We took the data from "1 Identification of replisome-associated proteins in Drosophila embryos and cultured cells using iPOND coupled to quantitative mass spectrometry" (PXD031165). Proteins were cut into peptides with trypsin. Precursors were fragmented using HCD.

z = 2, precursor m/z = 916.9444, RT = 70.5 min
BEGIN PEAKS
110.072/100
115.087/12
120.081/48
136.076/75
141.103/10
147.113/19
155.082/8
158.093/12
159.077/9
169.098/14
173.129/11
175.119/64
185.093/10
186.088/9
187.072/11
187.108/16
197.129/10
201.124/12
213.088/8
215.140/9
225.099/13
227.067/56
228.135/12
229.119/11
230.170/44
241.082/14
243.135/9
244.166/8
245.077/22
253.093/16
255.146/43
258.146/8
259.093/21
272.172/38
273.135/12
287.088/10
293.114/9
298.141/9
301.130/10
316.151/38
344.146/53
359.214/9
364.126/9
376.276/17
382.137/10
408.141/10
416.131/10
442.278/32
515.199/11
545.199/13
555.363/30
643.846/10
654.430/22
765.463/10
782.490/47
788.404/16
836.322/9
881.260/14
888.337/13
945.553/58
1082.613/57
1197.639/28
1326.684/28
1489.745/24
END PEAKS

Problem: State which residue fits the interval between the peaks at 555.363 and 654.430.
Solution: Here the gap is 99.067, a match for valine (V) with its residue mass of 99.068.

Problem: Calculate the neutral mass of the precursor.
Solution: 1831.874 Da, from (m/z − 1.00728) × 2.

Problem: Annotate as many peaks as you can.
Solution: H immonium = 110.072, Y immonium = 136.076, y1-17 = 158.093, y1 = 175.119, int. DH-28 = 225.099, b2-18 = 227.067, int. QV = 228.135, b2 = 245.077, int. DH = 253.093, y2-17 = 255.146, y2 = 272.172, int. HY-28 = 273.135, int. YE = 293.114, int. HY = 301.130, a3 = 316.151, b3 = 344.146, int. EDH-18 = 364.126, int. EDH = 382.137, int. YED = 408.141, y4 = 442.278, int. YEDH = 545.199, y5 = 555.363, y6 = 654.430, y7-17 = 765.463, y7 = 782.490, b7 = 888.337, y8 = 945.553, y9 = 1082.613, y10 = 1197.639, y11 = 1326.684, y12 = 1489.745

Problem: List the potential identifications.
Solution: [Acetyl]-SDVYEDHYQVLGLPR
Probability correct: 0.99

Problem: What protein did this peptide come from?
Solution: DnaJ homolog subfamily B member 9 (Dmel\CG7133, Q9VNW1), residues 2 to 16.

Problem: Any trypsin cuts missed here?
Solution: Count: 0.

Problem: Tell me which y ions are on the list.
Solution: y1, y2, y4, y5, y6, y7, y8, y9, y10, y11 and y12.